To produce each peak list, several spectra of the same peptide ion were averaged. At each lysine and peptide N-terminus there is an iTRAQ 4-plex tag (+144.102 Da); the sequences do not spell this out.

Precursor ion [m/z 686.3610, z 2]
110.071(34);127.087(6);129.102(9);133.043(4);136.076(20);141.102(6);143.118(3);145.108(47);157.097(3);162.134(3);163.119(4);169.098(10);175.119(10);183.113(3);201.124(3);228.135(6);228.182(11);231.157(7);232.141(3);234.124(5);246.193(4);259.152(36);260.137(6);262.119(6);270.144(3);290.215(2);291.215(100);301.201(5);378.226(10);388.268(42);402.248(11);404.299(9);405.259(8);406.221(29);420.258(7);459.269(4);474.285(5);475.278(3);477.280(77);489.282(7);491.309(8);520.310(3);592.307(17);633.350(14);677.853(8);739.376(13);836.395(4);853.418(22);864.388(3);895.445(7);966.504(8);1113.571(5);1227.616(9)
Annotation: 291.215 is y1 +K, 420.258 is y2 +E, 477.280 is y3 +G, 592.307 is y4 +D, 739.376 is y5 +F, 853.418 is y6 +N, 966.504 is y7 +I, 1113.571 is y8 +F, 259.152 is b1 +N, 406.221 is b2 +F, 633.350 is b4 +IN, 895.445 is b6 +FD, 402.248 is y2-H2O, 459.269 is y3-H2O, 836.395 is y6-NH3, 231.157 is a1, 378.226 is a2, 491.309 is a3, 677.853 is prec-NH3^2+, 228.135 is int IN, 234.124 is int NF-CO, 262.119 is int NF, 145.108 is whole tag
Assignment: NFINFDGEK (high)
Chemical formula: C57[13C]6H94N14[15N]2O18
Calculated mass: 1370.7074 Da
Share of listed intensity explained: 65%
Bond coverage: 8 of 8
Order not shown by the fragments: none

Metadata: Derived from Plasmodium falciparum. Frag. method: HCD.